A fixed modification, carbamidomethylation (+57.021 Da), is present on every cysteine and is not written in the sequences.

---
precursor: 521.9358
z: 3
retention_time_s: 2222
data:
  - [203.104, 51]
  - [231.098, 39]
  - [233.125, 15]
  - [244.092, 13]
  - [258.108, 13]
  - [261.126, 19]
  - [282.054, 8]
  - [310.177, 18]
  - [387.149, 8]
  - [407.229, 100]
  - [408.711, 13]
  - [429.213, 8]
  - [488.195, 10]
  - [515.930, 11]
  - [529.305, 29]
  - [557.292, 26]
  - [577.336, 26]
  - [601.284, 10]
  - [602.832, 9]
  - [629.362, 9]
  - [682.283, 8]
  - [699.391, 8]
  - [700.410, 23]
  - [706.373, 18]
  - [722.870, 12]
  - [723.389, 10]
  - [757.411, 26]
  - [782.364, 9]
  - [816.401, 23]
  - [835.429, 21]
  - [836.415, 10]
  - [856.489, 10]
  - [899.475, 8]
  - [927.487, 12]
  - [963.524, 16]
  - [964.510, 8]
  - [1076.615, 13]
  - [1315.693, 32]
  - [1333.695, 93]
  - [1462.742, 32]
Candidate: TEEQLKEEGIPYK 0.99
Elemental formula: C69H110N16O25 | Monoisotopic mass: 1562.7828 Da | Precursor mass error: +1.8 ppm | Intensity explained: 67% | Observed mass: 1562.786 Da
Peaks accounted for:
| m/z | ion |
|---|---|
| 407.229 | y3 |
| 1333.695 | y11 |
| 203.104 | a2 |
| 231.098 | b2 |
| 1315.693 | y11-H2O |
| 1462.742 | y12 |
| 577.336 | y5 |
| 835.429 | y7 |
| 261.126 | int(PY) |
| 310.177 | y2 |
| 706.373 | y6 |
| 963.524 | y8 |
| 1076.615 | y9 |
| 258.108 | int(EQ) |
| 722.870 | y12-H2O^2 |
| 515.930 | p-H2O^3 |
| 488.195 | b4 |
| 601.284 | b5 |
| 602.832 | y10^2 |
| 387.149 | int(EEQ) |

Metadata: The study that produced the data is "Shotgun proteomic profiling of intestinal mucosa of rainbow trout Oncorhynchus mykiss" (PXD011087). Sampled organism(s): Oncorhynchus mykiss. Conditions of this sample: material: posterior intestinal mucosa; treatment: Yersinia ruckeri biotype 2 (A7959-11) bath exposure; time: 3 days post exposure; extract: FASP tryptic digest. enzyme=trypsin. Measurements were performed with TripleTOF 5600 as the instrument.